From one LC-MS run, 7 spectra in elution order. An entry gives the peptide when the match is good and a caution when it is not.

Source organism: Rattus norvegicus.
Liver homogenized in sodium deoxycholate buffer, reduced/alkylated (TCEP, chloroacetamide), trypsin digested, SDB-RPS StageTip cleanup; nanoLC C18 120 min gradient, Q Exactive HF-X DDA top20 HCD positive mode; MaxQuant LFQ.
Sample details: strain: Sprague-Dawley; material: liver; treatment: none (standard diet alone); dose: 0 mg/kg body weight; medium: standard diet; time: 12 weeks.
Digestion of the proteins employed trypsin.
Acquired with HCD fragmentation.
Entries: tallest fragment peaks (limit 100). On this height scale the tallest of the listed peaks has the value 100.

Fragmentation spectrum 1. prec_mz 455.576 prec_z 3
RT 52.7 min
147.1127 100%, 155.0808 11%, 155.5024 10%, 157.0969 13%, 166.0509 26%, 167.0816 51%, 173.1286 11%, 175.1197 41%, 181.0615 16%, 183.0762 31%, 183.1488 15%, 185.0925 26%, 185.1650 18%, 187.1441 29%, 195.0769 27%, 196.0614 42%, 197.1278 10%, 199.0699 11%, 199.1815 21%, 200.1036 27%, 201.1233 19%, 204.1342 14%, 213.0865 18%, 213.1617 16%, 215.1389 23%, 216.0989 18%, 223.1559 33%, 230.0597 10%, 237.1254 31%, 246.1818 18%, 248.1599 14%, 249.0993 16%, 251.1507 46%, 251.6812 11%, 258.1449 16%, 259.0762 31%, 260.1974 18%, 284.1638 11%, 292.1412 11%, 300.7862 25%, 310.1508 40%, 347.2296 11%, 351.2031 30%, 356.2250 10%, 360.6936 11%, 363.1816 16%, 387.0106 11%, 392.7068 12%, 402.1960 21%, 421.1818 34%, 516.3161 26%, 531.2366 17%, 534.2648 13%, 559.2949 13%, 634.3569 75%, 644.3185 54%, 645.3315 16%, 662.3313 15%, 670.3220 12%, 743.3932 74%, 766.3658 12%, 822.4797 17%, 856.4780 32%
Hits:
  AQTAHIVLED[Dehydrated]GTK | 75%
  AQTAHIVLEDGT[Dehydrated]K | 10%
Neutral mass: 1363.706 Da
Fragment annotation (first sequence):
147.11: y1
183.08: b2-NH3
200.10: b2
248.16: y2
292.14: internal TAH-H2O
310.15: internal TAH
402.20: y4
531.24: y5
559.29: b11^2
644.32: y6
743.39: y7
856.48: y8

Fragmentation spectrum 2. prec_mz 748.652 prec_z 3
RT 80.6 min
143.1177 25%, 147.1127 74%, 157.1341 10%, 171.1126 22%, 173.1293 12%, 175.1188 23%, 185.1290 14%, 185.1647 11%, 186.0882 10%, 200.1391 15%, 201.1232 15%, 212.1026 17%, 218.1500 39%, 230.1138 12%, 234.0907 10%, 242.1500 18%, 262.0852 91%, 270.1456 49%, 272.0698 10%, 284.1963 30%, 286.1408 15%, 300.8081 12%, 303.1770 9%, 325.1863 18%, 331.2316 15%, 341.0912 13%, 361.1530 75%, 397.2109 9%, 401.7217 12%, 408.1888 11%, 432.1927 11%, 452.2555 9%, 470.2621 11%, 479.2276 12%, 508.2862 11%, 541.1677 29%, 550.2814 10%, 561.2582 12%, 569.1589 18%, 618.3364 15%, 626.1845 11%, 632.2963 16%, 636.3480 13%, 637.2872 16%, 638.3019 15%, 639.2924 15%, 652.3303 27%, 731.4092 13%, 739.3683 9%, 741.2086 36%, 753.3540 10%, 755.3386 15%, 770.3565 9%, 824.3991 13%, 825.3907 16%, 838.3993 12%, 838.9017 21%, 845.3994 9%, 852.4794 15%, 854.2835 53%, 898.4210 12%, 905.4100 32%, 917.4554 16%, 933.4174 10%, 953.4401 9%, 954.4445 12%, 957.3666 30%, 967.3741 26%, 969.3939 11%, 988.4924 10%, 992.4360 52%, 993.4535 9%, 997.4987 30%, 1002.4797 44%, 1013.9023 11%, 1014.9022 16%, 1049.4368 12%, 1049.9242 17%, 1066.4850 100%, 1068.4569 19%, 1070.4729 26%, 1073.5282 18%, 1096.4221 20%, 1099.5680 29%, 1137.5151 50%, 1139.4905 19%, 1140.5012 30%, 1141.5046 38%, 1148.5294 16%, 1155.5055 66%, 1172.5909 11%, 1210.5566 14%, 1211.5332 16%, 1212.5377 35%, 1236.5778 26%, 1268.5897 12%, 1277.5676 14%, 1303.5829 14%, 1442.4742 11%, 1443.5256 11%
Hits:
  [Glu->pyro-Glu]-EC[Carbamidomethyl]C[Carbamidomethyl]HGDLLEC[Carbamidomethyl]ADDRAELAK | 75%
Neutral mass: 2242.934 Da
Fragment annotation:
147.11: y1
200.14: y2-H2O
201.12: y2-NH3
218.15: y2
272.07: b2
286.14: internal GDL
331.23: y3
401.72: y7^2
541.17: a4
569.16: b4
626.18: b5
639.29: y11^2
741.21: b6
838.40: y15^2
838.90: y15^2 M+1
854.28: b7
898.42: y16-NH3^2
917.46: y8
957.37: b16^2
967.37: b8
988.49: y9
1013.90: b17^2
1049.44: b18^2
1096.42: b9
1148.53: y10
1277.57: y11

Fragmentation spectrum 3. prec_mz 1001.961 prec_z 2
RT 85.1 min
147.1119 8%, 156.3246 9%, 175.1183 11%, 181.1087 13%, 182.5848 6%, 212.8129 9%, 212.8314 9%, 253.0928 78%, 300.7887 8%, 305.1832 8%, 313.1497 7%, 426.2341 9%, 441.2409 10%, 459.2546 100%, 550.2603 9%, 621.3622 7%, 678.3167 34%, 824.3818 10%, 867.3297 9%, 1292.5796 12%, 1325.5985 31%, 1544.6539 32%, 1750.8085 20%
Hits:
  HDPSLQPW[Dioxidation]SVSYDPGSAK | 35%
Neutral mass: 2001.907 Da
Fragment annotation:
147.11: y1
253.09: b2
305.18: y3
313.15: internal PGSA
426.23: internal PSLQ
441.24: y5-H2O
459.25: y5
550.26: b5
678.32: b6
824.38: y8
1325.60: y12
1544.65: b13
1750.81: y16

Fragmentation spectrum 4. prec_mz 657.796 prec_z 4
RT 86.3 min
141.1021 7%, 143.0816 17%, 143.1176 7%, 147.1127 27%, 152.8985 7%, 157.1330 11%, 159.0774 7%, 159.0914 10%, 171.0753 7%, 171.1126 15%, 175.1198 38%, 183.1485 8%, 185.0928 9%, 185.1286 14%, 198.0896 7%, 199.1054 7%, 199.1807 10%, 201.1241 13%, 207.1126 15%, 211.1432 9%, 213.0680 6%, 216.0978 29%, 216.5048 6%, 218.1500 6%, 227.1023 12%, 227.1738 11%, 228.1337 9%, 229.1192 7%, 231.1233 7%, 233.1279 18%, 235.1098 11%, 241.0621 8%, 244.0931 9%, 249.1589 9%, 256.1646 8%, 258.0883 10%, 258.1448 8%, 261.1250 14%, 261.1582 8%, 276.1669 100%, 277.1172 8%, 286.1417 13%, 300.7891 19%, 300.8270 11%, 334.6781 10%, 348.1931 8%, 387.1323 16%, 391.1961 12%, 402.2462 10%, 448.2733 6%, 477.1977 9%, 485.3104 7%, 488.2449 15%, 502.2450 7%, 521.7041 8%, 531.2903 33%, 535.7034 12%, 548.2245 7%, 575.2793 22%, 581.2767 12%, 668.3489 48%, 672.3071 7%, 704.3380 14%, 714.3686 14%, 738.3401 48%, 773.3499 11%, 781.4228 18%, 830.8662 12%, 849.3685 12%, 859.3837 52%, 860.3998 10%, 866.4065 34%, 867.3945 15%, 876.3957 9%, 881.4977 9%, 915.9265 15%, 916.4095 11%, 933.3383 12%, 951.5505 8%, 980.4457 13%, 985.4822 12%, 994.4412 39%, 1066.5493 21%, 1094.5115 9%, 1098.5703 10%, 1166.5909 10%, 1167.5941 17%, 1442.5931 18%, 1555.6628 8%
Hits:
  C[Carbamidomethyl]PEMTDQAHMPYTN[Deamidated]AVIHEVQR | 95%
Explained intensity: 23%; Neutral mass: 2627.155 Da
Fragment annotation:
175.12: y1
258.09: b2
286.14: internal N[Deamidated]AV
334.68: y5^2
387.13: b3
402.25: y3
477.20: internal PYTN[Deamidated]
531.29: y4
535.70: b9^2
668.35: y5
704.34: y18^3
714.37: y12^2
781.42: y6
933.34: b8
951.55: y8
1066.55: y9
1167.59: y10

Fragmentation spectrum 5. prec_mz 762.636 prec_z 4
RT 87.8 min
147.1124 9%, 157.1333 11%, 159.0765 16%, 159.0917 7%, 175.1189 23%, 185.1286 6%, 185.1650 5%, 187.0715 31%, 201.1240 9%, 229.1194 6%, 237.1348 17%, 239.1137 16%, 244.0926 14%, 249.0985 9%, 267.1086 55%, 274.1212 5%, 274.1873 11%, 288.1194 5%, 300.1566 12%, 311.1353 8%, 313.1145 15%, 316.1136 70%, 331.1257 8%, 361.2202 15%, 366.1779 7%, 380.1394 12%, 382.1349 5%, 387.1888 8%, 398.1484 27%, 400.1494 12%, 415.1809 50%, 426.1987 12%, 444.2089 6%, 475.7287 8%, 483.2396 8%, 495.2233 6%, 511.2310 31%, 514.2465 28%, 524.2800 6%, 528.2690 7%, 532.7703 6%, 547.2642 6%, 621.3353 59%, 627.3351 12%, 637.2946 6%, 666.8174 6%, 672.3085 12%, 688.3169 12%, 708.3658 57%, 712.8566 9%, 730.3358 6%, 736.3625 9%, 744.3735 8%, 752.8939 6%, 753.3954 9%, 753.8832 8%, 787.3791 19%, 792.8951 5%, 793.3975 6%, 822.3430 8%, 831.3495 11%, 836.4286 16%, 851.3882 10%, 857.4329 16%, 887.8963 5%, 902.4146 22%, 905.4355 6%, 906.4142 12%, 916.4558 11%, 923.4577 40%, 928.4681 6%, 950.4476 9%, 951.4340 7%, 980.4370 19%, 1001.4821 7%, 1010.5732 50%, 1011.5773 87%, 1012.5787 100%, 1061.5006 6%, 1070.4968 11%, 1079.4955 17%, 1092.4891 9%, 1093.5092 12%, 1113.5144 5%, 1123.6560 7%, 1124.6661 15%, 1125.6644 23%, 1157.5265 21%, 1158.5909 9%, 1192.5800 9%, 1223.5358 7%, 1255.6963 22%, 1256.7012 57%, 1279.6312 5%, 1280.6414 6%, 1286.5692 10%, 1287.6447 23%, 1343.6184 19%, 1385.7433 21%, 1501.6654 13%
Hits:
  ALNDHHVYLEGTLLKPNMVTAGH[Carbamidomethyl]AC[Carbamidomethyl]TK | 35%
Neutral mass: 3046.515 Da
Fragment annotation:
147.11: y1
157.13: a2
185.13: b2
475.73: b8^2
666.82: b12-H2O^2
672.31: y12^2
688.32: b6
730.34: y6
736.36: y13^2
787.38: b7
792.90: y14^2
793.40: y14^2 M+1
902.41: y8
928.47: y17^2
950.45: b8
1001.48: y9
1192.58: b10
1343.62: y12

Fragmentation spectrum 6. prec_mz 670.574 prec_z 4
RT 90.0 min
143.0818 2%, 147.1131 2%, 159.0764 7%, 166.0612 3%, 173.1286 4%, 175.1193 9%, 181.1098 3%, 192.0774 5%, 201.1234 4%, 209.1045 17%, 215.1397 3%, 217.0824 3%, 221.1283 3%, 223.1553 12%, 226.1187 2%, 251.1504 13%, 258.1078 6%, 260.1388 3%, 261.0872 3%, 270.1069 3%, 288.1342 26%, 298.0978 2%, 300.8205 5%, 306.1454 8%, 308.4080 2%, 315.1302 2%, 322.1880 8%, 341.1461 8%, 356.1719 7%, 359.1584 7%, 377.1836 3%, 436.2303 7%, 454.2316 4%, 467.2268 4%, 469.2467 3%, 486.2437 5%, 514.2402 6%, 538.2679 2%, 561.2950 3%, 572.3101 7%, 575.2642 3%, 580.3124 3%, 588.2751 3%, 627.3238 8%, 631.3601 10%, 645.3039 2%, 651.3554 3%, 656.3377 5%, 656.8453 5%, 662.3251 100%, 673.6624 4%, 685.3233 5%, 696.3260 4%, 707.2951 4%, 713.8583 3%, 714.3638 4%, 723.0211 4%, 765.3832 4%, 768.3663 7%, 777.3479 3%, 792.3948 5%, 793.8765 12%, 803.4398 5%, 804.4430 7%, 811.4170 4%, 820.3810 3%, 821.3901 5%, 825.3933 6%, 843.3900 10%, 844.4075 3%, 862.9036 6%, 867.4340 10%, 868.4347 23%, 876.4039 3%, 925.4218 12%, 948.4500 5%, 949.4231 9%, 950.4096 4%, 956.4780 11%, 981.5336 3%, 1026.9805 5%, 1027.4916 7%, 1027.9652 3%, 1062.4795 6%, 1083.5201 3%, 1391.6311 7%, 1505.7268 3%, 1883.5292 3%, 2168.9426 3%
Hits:
  GTFAHLSELHC[Carbamidomethyl]DKLH[Carbamidomethyl]VDPENFR | 40%
  GTFAHLSELHC[Carbamidomethyl]DK[Carbamidomethyl]LHVDPENFR | 30%
Neutral mass: 2678.267 Da
Fragment annotation (first sequence):
159.08: b2
173.13: internal LS-CO
175.12: y1
181.11: internal AH-CO
201.12: internal LS
209.10: internal AH
217.08: internal SE
223.16: internal HL-CO
251.15: internal HL
288.13: b3-H2O
298.10: internal HC[Carbamidomethyl]
306.15: b3
322.19: y2
341.15: internal PEN
356.17: internal FAH
377.18: b4
436.23: y3
467.23: internal HLSE
486.24: a5
514.24: b5
538.27: b10-H2O^2
575.26: y13^3
627.32: b6
645.30: y5-NH3
656.34: y10^2
656.85: y10^2 M+1
662.33: y5
713.86: y11^2
714.36: b7
768.37: y18^3
777.35: y6
793.88: y12^2
825.39: b8-H2O
843.39: b8
876.40: y7
956.48: b9
1026.98: y16^2
1083.52: y17^2

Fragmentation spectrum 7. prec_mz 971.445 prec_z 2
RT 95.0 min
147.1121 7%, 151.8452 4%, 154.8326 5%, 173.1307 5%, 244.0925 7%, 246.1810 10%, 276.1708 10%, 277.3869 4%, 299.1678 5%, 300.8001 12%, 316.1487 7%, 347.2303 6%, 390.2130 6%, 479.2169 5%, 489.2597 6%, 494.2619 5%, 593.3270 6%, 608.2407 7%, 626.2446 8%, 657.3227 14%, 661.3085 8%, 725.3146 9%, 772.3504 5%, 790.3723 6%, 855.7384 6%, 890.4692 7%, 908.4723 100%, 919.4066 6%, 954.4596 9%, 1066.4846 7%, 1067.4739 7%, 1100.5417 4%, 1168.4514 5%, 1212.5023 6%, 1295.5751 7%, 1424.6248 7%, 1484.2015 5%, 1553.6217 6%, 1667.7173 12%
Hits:
  FKNEEEVFEWN[Deamidated]NEVK | 85%
  FKNEEEVFEWNN[Deamidated]EVK | 15%
Explained intensity: 16%; Neutral mass: 1940.875 Da
Fragment annotation (first sequence):
147.11: y1
246.18: y2
276.17: b2
390.21: b3
489.26: y4
790.37: y6
919.41: y7
1066.48: y8